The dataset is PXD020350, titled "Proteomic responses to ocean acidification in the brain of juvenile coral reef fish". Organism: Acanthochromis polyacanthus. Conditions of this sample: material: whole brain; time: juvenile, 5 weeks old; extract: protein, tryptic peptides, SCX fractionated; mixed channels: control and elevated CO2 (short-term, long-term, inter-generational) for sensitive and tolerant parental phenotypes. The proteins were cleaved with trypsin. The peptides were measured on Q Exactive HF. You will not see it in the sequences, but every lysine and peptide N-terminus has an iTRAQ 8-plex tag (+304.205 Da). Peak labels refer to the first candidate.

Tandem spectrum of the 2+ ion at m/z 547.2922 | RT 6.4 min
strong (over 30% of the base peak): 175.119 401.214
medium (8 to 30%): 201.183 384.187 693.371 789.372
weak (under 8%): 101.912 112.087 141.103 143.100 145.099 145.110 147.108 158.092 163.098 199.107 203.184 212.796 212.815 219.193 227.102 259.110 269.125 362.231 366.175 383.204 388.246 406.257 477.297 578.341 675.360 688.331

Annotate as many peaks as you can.
y1 175.119, y3 401.214, y6 688.331, b1 406.257, b2 477.297, b3 578.341, b4 693.371, y1-NH3 158.092, y3-H2O 383.204, y3-NH3 384.187, b4-H2O 675.360, int. PE-CO 199.107, int. PE 227.102, imm R-NH3 112.087

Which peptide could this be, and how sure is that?
1. TATDPER (0.98)

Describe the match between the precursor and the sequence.
Computed m/z 547.2932, giving -1.8 ppm error.

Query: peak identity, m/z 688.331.
The ion y6 gives the peak at m/z 688.331; it corresponds to the last 6 residues (ATDPER), charge 1+.

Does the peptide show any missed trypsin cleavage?
Missed sites: 0.

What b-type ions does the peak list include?
b1, b2, b3 and b4.